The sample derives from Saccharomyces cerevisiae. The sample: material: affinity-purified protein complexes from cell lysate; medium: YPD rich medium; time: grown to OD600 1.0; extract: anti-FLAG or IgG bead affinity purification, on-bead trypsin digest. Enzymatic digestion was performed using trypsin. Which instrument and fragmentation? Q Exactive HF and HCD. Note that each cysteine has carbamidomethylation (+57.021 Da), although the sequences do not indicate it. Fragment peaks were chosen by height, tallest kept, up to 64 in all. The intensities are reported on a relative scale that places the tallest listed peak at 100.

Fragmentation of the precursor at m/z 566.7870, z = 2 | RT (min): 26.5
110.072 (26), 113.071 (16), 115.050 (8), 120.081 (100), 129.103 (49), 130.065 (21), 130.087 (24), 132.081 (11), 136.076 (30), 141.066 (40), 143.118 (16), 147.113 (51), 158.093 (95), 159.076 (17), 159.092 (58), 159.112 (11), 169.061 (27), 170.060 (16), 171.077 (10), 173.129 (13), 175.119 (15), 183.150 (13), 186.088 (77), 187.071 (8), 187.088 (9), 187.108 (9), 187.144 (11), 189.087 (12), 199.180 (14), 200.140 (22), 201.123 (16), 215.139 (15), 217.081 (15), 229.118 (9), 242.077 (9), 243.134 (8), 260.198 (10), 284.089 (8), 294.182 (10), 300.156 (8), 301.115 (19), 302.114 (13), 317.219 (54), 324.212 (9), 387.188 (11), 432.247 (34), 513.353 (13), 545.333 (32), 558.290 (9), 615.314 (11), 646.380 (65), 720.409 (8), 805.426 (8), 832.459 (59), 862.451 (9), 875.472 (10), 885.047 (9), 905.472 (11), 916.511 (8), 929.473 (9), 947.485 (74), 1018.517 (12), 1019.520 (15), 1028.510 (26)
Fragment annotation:
| m/z | ion |
|---|---|
| 158.093 | a2 |
| 186.088 | b2 |
| 947.485 | y8 |
| 646.380 | y6 |
| 832.459 | y7 |
| 159.092 | immonium W |
| 317.219 | y3 |
| 147.113 | y1 |
| 129.103 | y1-H2O |
| 432.247 | y4 |
| 545.333 | y5 |
| 169.061 | b2-NH3 |
| 130.087 | y1-NH3 |
| 301.115 | b3 |
| 159.076 | int(AD-CO) |
| 201.123 | int(ID-CO) |
| 1019.520 | y9 13C |
| 215.139 | int(TI) |
| 302.114 | int(DW) |
| 1018.517 | y9 |
| 187.144 | int(TI-CO) |
| 387.188 | int(TIDG) |
| 260.198 | y2 |
| 929.473 | y8-H2O |
| 229.118 | int(ID) |
| 187.088 | b2 13C |
| 187.071 | int(AD) |
| 284.089 | b3-NH3 |
Top candidate: NADWTIDGIK (confidence 99%)
Calculated monoisotopic mass: 1131.5560 Da
Mass error: +3.0 ppm
Bond coverage: 9 of 9
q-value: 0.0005
From protein: Phosphoribosylformylglycinamidine synthase (ADE6, P38972)
Protein's organism: Saccharomyces cerevisiae
Measured neutral mass: 1131.559 Da
Residues whose order the peaks leave open: none